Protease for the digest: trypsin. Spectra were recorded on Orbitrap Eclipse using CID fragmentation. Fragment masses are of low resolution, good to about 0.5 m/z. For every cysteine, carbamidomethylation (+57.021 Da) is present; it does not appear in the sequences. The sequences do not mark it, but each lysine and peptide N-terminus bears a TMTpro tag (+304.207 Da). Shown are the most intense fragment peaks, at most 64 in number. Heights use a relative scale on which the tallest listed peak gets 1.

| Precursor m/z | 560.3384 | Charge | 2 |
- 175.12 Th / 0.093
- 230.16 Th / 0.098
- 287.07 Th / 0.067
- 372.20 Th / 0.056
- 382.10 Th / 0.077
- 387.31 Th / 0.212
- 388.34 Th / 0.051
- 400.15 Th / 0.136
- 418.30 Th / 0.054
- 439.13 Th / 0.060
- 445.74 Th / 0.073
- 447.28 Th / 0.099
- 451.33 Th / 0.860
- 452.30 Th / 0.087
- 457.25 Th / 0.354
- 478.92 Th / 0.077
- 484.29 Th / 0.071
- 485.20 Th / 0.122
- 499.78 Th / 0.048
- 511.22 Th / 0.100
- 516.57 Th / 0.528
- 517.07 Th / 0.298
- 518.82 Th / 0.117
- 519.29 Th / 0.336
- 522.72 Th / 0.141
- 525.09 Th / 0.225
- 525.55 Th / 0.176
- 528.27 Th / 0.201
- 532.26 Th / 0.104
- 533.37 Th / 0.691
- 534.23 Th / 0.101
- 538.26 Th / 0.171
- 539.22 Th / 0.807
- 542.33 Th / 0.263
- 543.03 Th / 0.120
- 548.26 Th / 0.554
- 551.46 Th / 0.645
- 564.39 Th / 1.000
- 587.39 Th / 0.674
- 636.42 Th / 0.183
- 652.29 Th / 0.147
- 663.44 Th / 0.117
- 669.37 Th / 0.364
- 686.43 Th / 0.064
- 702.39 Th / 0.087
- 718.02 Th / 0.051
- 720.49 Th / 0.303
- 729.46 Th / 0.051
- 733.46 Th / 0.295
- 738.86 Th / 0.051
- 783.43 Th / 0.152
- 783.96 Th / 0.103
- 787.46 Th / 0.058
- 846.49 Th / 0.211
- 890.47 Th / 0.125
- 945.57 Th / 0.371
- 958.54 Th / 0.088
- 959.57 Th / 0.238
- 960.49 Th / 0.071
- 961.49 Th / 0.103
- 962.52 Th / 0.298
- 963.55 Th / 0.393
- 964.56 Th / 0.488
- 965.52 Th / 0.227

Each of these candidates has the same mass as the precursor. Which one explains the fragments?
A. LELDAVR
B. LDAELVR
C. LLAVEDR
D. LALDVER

The answer is B.

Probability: 0.99
Assigned peaks: 175.12: y1, 387.31: y3, 587.39: y5, 702.39: y6, 418.30: b1, 533.37: b2, 733.46: b4, 846.49: b5, 945.57: b6, 551.46: precursor-H2O²⁺, 388.34: y3 iso1, 534.23: b2 iso1